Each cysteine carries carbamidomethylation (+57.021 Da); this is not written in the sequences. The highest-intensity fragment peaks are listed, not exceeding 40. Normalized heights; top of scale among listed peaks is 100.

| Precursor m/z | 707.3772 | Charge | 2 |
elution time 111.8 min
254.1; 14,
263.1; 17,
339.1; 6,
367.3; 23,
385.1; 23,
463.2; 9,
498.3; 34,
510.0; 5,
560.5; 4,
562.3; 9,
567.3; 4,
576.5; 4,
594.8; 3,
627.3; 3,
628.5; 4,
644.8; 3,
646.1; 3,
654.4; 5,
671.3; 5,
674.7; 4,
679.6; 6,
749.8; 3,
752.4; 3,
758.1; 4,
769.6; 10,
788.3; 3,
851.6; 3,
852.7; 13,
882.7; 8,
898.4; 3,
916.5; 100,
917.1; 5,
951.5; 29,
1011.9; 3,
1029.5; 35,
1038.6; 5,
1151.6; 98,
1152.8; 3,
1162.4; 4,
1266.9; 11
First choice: (ac)-AASIIPKEVSLDE (prob. 99%)
Modified residues: acetylation on the N-terminus | Molecular formula: C62H104N14O23 | Calculated monoisotopic mass: 1412.7399 Da | Mass error: -0.0 ppm | Explained intensity: 77% | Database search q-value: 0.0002 | From protein: Small ribosomal subunit protein uS7B (rps502, Q9P3T6) | Protein's organism: Schizosaccharomyces pombe | Measured neutral mass: 1412.740 Da | Order taken from the database: A1-I4, P6-E8, D12-E13
Peak assignments:
b3-H2O: 254.1
y2: 263.1
b4-H2O: 367.3
b4: 385.1
y4: 463.2
b5: 498.3
y5: 562.3
b11(2+): 576.5
y8-H2O: 898.4
y8: 916.5
b9: 951.5
y9: 1029.5
b10: 1038.6
b11: 1151.6
b11 M+1: 1152.8

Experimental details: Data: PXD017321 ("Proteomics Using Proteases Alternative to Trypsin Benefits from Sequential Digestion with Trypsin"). Derived from Schizosaccharomyces pombe OY26. The sample: strain: oy26; material: whole cell lysate; extract: in-gel digest with GluC. The digesting enzyme was Glu-C. Mass spectrometer: LTQ Orbitrap Elite. Fragmentation method: CID. Fragment m/z values are accurate only to about 0.5.